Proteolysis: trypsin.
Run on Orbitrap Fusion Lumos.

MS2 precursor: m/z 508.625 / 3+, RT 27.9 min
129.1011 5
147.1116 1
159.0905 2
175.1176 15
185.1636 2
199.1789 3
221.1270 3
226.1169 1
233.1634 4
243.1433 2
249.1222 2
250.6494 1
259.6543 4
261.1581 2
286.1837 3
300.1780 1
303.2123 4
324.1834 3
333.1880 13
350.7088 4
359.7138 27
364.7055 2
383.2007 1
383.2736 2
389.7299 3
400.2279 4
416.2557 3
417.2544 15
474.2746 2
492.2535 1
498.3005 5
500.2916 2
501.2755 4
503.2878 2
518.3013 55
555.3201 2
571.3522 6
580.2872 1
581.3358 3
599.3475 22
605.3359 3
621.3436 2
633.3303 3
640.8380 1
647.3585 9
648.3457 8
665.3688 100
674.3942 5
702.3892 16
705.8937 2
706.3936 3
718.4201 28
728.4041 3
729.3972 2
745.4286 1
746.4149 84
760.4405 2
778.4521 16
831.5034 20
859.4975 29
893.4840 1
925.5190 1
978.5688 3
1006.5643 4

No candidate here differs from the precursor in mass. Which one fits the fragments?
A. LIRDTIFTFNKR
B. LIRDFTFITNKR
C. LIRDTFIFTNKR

The peptide is LIRDTFIFTNKR (C).

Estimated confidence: 0.99
Peak assignments:
  175.12 y1
  199.18 a2
  221.13 internal TF-CO
  233.16 internal FI-CO
  243.14 internal NK
  249.12 internal TF
  250.65 y4-H2O++
  259.65 y4++
  261.16 internal FI
  286.18 y2-NH3
  300.18 b5++
  303.21 y2
  324.18 y5-H2O++
  333.19 y5++
  364.71 b6-H2O++
  383.27 b3
  389.73 y6++
  400.23 y3-NH3
  417.25 y3
  498.30 b4
  500.29 y4-H2O
  501.28 y4-NH3
  518.30 y4
  571.35 a5
  581.34 b5-H2O
  599.35 b5
  640.84 y10-NH3++
  647.36 y5-H2O
  648.35 y5-NH3
  665.37 y5
  705.89 y11++
  706.39 y11++ M+1
  718.42 a6
  728.40 b6-H2O
  746.41 b6
  760.44 y6-H2O
  778.45 y6
  831.50 a7
  859.50 b7
  925.52 y7
  978.57 a8
  1006.56 b8